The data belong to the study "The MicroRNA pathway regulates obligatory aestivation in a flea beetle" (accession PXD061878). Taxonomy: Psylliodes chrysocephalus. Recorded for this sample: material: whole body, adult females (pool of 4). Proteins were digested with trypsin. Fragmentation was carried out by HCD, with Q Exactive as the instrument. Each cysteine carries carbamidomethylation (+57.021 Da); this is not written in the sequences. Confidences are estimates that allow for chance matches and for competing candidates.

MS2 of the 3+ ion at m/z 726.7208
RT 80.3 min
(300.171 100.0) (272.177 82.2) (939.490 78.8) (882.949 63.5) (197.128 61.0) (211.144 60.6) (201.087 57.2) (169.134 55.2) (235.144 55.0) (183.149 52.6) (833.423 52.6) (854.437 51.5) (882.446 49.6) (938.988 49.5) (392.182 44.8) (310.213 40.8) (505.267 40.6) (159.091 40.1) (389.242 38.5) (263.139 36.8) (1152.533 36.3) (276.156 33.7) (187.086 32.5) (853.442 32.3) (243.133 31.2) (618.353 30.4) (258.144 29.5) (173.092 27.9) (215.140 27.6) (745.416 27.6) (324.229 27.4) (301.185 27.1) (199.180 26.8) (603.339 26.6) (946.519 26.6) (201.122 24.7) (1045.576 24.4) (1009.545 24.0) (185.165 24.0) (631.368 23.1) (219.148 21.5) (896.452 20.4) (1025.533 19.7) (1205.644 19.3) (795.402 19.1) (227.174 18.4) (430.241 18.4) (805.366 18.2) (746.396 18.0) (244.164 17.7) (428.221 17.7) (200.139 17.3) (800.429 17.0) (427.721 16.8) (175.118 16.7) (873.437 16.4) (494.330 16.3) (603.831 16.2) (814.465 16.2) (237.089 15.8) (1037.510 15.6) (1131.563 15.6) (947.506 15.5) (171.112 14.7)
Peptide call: YVELIPVLVDNQQMFIEK
Chance of being right: 99%
Formula: C101H160N22O29S; Monoisotopic mass: 2177.1442 Da; Error: -1.7 ppm; Share of listed intensity explained: 19%; Bond coverage: 10 of 17; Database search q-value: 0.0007; Organism: Psylliodes chrysocephalus; Neutral mass: 2177.141 Da; Residues whose order the peaks leave open: Y1-V2, P6-V7, L8-V9, N11-Q12, Q13-F15, E17-K18
Fragment assignments:
(300.171 100.0)(n/a) (272.177 82.2)(n/a) (939.490 78.8)(n/a) (882.949 63.5)(n/a) (197.128 61.0)(n/a) (211.144 60.6)(n/a) (201.087 57.2)(n/a) (169.134 55.2)(n/a) (235.144 55.0)(a(2)) (183.149 52.6)(n/a) (833.423 52.6)(n/a) (854.437 51.5)(n/a) (882.446 49.6)(n/a) (938.988 49.5)(n/a) (392.182 44.8)(b(3)) (310.213 40.8)(n/a) (505.267 40.6)(b(4)) (159.091 40.1)(n/a) (389.242 38.5)(y(3)) (263.139 36.8)(b(2)) (1152.533 36.3)(y(9)) (276.156 33.7)(y(2)) (187.086 32.5)(n/a) (853.442 32.3)(n/a) (243.133 31.2)(n/a) (618.353 30.4)(b(5)) (258.144 29.5)(y(2)-H2O) (173.092 27.9)(n/a) (215.140 27.6)(n/a) (745.416 27.6)(n/a) (324.229 27.4)(n/a) (301.185 27.1)(n/a) (199.180 26.8)(n/a) (603.339 26.6)(n/a) (946.519 26.6)(n/a) (201.122 24.7)(n/a) (1045.576 24.4)(n/a) (1009.545 24.0)(n/a) (185.165 24.0)(n/a) (631.368 23.1)(n/a) (219.148 21.5)(n/a) (896.452 20.4)(n/a) (1025.533 19.7)(n/a) (1205.644 19.3)(n/a) (795.402 19.1)(y(6)) (227.174 18.4)(n/a) (430.241 18.4)(n/a) (805.366 18.2)(n/a) (746.396 18.0)(n/a) (244.164 17.7)(n/a) (428.221 17.7)(n/a) (200.139 17.3)(n/a) (800.429 17.0)(n/a) (427.721 16.8)(n/a) (175.118 16.7)(n/a) (873.437 16.4)(n/a) (494.330 16.3)(n/a) (603.831 16.2)(n/a) (814.465 16.2)(b(7)) (237.089 15.8)(n/a) (1037.510 15.6)(y(8)) (1131.563 15.6)(n/a) (947.506 15.5)(n/a) (171.112 14.7)(n/a)